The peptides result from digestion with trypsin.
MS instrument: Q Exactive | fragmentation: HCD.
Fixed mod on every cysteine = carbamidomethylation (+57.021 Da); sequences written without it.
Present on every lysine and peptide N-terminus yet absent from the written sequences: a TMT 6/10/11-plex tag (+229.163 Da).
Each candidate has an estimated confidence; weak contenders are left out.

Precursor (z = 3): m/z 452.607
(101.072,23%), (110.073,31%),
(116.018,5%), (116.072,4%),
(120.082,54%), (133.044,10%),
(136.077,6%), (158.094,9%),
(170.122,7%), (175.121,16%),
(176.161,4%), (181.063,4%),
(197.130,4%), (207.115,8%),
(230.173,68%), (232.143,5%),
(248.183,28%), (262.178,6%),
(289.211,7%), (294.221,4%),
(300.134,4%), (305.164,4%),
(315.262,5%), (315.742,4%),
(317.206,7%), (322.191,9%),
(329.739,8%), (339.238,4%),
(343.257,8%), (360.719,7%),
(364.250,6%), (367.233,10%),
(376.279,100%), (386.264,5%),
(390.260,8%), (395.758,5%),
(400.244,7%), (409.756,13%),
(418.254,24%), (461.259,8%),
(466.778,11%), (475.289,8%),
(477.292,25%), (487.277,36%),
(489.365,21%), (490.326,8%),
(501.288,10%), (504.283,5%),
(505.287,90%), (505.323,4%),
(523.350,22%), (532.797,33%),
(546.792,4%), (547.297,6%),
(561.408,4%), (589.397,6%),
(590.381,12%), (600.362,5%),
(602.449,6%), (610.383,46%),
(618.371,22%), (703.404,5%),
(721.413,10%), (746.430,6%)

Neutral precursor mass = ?
The calculation (m/z − 1.00728) × 3 returns 1354.799 Da.

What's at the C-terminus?
Lysine [K].

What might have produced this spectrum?
STSIQSFK (high, 99%)

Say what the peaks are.
376.28,y(1)
523.35,y(2)
262.18,y(2)²⁺
610.38,y(3)
317.21,b(1)
418.25,b(2)
505.29,b(3)
618.37,b(4)
746.43,b(5)
721.41,y(4)-NH3
360.72,y(4)-H2O²⁺
400.24,b(2)-H2O
487.28,b(3)-H2O
600.36,b(4)-H2O
289.21,a(1)
390.26,a(2)
477.29,a(3)
590.38,a(4)
101.07,immonium Q
120.08,immonium F
230.17,intact tag

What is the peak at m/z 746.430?
Assignment for m/z 746.430: b(5), i.e. the first 5 residues (STSIQ), charge 1+.

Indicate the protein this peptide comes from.
Plastin-3 (Pls3, Q99K51, Mus musculus), residues 538 to 545.

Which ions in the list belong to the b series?
b1, b2, b3, b4 and b5.